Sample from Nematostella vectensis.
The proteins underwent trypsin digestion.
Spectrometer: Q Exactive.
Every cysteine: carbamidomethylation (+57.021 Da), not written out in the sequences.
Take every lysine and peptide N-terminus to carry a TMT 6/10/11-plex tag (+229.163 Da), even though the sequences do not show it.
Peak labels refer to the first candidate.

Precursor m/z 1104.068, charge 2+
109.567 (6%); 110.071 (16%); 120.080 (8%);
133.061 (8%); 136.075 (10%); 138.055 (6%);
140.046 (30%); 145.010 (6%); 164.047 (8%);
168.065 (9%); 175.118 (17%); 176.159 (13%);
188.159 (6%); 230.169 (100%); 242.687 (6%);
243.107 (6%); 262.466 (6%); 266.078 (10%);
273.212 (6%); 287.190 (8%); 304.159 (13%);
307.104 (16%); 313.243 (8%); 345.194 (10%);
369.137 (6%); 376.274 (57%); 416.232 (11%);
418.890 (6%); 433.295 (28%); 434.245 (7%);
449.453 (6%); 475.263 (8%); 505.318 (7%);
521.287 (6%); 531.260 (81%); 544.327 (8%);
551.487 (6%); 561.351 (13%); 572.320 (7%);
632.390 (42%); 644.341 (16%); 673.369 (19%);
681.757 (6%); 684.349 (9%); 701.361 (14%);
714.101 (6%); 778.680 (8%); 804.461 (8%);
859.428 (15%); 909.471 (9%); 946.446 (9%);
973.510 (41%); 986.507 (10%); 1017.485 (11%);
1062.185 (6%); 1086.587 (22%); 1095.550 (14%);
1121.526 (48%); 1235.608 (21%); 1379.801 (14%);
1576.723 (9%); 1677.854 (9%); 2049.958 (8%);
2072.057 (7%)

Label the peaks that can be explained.
tag ion at 230.169; b3 at 531.260; y1 at 376.274; b9 at 1121.526; y4 at 632.390; y7 at 973.510; y2 at 433.295; y8 at 1086.587; a5 at 673.369; b4 at 644.341; b7 at 859.428; parent-NH3^2+ at 1095.550; b5 at 701.361; y3 at 561.351; b2 at 416.232; b1 at 287.190; y3-NH3 at 544.327; imm F at 120.080

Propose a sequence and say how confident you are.
1) GEDLGSAFDLPEDAQGK [99%]